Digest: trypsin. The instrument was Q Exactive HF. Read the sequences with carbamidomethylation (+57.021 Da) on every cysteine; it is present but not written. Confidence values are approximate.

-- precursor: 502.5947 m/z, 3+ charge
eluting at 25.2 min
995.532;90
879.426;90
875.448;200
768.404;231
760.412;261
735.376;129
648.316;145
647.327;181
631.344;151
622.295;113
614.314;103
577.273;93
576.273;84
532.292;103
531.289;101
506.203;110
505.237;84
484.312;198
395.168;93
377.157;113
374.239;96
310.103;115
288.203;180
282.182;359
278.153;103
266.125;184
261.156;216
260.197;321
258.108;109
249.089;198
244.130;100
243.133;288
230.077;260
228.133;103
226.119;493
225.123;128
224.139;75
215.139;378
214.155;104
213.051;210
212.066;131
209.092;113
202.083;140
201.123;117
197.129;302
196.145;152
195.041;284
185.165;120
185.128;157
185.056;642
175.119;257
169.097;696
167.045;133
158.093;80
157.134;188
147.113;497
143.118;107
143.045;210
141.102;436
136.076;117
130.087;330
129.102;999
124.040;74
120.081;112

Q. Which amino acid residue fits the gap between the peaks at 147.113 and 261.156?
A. Delta = 114.043; match: asparagine (N) (residue mass 114.043).

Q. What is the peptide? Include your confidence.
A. DNPALVQHQELNK
Confidence: firm

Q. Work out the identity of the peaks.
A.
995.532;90 y8
879.426;90 y7-NH3
875.448;200 b8
768.404;231 y6
760.412;261 ?
735.376;129 ?
648.316;145 ?
647.327;181 ?
631.344;151 y5
622.295;113 ?
614.314;103 y5-NH3
577.273;93 ?
576.273;84 ?
532.292;103 ?
531.289;101 ?
506.203;110 ?
505.237;84 ?
484.312;198 ?
395.168;93 HQE internal
377.157;113 HQE-H2O internal
374.239;96 y3
310.103;115 b3-NH3
288.203;180 ?
282.182;359 PAL internal
278.153;103 ?
266.125;184 ?
261.156;216 y2
260.197;321 ?
258.108;109 ?
249.089;198 ?
244.130;100 y2-NH3
243.133;288 ?
230.077;260 b2
228.133;103 ?
226.119;493 ?
225.123;128 ?
224.139;75 ?
215.139;378 ?
214.155;104 ?
213.051;210 b2-NH3
212.066;131 b2-H2O
209.092;113 ?
202.083;140 a2
201.123;117 ?
197.129;302 ?
196.145;152 ?
195.041;284 ?
185.165;120 ?
185.128;157 ?
185.056;642 ?
175.119;257 ?
169.097;696 ?
167.045;133 ?
158.093;80 ?
157.134;188 ?
147.113;497 y1
143.118;107 ?
143.045;210 ?
141.102;436 ?
136.076;117 ?
130.087;330 y1-NH3
129.102;999 y1-H2O
124.040;74 ?
120.081;112 ?

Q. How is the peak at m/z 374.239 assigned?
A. Identity of m/z 374.239: y3 - the last 3 residues (LNK), charge 1+.

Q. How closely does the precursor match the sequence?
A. The calculated m/z equals 502.5951; accordingly, the error equals -0.8 ppm.

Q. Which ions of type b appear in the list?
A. b2 and b8.